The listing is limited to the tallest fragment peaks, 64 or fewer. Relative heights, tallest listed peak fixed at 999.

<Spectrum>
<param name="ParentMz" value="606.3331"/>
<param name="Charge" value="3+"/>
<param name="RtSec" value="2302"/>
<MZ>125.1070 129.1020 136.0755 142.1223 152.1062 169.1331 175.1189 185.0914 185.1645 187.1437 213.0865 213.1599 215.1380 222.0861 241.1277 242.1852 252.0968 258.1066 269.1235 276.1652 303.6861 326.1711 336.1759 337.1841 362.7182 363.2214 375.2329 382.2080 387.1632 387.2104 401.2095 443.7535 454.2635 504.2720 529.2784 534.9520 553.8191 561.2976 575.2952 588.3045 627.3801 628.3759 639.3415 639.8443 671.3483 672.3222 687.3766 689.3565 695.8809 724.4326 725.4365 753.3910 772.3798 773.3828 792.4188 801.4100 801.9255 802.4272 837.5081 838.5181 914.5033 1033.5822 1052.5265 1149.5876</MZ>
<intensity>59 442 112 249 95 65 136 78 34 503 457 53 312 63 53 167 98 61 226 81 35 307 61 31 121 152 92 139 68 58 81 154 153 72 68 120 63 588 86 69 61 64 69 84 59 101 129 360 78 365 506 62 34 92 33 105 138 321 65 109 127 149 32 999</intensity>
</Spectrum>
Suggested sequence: LTPDLKPSYLQGEVTR (very high)
Mods: none
Calculated mass: 1815.9731 Da
Precursor error: +2.4 ppm
Explained intensity: 58%
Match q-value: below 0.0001
Residues whose order the peaks leave open: L1-T2, S8-Y9
Peak labels:
175.1189 → y1+
276.1652 → y2+
375.2329 → y3+
504.2720 → y4+
561.2976 → y5+
689.3565 → y6+
802.4272 → y7+
1052.5265 → y9+
1149.5876 → y10+
575.2952 → y10++
639.3415 → y11++
695.8809 → y12++
753.3910 → y13++
801.9255 → y14++
534.9520 → y14+++
215.1380 → b2+
671.3483 → y6-H2O+
672.3222 → y6-NH3+
336.1759 → y6-H2O++
687.3766 → y12-NH3++
187.1437 → a2+
185.0914 → internal-PS
213.0865 → internal-PD
242.1852 → internal-LK
326.1711 → internal-PDL
454.2635 → internal-PDLK
136.0755 → immonium Y
639.8443 → y11++ iso1

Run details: The sample derives from Burkholderia sp. H5.7(2011). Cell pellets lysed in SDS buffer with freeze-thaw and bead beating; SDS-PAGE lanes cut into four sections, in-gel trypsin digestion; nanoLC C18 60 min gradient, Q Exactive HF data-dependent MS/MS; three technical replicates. Experimental condition: strain: SRS-46; genome: SAMN08567954; material: cells; treatment: uranyl nitrate; dose: 1000 µM uranium; time: 1 day; medium: 4 M medium with 0.04% yeast extract. For digestion, trypsin was used.